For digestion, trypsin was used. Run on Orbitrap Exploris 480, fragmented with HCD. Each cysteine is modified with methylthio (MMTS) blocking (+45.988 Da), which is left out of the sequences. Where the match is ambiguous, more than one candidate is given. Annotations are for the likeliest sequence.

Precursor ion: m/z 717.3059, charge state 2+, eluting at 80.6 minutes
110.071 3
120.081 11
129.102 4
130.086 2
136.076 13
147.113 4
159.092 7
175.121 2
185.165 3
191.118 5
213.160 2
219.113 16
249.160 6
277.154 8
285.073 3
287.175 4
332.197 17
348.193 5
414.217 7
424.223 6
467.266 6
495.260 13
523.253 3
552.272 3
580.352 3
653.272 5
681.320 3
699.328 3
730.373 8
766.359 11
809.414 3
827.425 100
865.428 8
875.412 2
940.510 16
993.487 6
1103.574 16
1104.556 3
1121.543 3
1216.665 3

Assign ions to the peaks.
136.08  imm. Y
766.36  y6
865.43  y7
993.49  y8
653.27  y5
285.07  a2
552.27  y9-H2O²⁺
1121.54  y9
175.12  y1

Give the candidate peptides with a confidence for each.
YCQQVLCETVR
Reliability: firm, 99%
Probably mixed in: FAIYLPPQAESAK/2 at m/z 717.89, with y1 147.11, b2 219.11, b3 332.20, b4 495.26, y7 730.37, y8 827.43, y9 940.51, y10 1103.57, y11 1216.67